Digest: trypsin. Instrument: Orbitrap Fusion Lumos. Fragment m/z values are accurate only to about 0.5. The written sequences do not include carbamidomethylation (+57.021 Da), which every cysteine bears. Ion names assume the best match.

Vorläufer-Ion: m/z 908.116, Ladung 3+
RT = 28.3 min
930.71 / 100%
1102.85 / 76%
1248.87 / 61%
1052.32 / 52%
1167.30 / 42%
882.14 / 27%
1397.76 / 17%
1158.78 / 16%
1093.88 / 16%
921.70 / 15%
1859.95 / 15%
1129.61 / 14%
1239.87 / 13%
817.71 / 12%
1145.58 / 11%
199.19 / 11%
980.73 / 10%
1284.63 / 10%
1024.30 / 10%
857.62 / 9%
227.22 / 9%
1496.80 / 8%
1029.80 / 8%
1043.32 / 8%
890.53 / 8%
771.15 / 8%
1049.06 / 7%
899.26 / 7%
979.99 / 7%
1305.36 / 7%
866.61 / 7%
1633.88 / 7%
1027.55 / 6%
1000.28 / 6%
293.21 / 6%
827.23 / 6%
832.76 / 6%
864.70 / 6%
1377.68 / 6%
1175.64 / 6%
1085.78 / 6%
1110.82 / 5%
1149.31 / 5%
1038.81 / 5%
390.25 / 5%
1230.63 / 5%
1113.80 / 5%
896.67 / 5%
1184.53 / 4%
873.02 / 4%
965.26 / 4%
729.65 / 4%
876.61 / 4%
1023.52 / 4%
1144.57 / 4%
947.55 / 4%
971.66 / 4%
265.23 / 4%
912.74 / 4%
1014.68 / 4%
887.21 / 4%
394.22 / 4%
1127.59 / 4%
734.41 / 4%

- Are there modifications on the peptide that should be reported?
  Negative.

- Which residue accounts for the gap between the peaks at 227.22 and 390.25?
  gap=163.03; residue=tyrosine (Y); residue mass=163.06

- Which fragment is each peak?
  734.41 [y6], 890.53 [y7], 1027.55 [y8], 1284.63 [y10], 1397.76 [y11], 1496.80 [y12], 1633.88 [y13], 817.71 [y13^2], 882.14 [y14^2], 1859.95 [y15], 930.71 [y15^2], 979.99 [y16^2], 1023.52 [y17^2], 1052.32 [y18^2], 1102.85 [y19^2], 1167.30 [y20^2], 1248.87 [y21^2], 1305.36 [y22^2], 227.22 [b2], 390.25 [b3], 873.02 [y14-18^2], 921.70 [y15-18^2], 1014.68 [y17-18^2], 1043.32 [y18-18^2], 1239.87 [y21-18^2], 199.19 [a2]

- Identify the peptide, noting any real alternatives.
  LLYETGSVPEHVIEQHREEAEEK
Reliability: 0.99

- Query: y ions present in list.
  y6, y7, y8, y10, y11, y12, y13, y14, y15, y16, y17, y18, y19, y20, y21 and y22.

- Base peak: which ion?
  The signal at m/z 930.71 is annotated y15^2: the last 15 residues (PEHVIEQHREEAEEK), charge 2+.

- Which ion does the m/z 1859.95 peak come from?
  m/z 1859.95 is y15: the last 15 residues (PEHVIEQHREEAEEK), charge 1+.